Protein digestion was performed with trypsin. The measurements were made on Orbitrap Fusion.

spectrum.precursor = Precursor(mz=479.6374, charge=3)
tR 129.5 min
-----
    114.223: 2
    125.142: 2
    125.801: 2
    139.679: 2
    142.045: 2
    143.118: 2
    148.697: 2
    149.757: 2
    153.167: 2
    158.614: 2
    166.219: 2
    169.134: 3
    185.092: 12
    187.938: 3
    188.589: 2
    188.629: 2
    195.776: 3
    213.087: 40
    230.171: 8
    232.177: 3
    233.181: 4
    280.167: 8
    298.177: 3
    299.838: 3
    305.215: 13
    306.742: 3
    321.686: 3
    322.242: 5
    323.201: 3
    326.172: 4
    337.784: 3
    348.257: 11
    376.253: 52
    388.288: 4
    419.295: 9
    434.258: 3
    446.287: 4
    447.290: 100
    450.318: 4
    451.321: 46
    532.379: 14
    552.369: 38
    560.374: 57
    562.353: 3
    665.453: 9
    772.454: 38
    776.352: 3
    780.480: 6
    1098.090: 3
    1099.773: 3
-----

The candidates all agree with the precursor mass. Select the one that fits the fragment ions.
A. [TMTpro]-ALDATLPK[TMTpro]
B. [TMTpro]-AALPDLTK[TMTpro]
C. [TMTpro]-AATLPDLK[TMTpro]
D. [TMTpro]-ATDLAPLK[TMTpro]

B, i.e. [TMTpro]-AALPDLTK[TMTpro].

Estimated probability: 0.99
Annotation: b2 447.290, b3 560.374, b1 376.253, y1 451.321, int. PD 213.087, b5 772.454, y2 552.369, a3 532.379, cleaved tag 305.215, int. PD-CO 185.092, a1 348.257, a2 419.295, y3 665.453, y4 780.480, int. LPD 326.172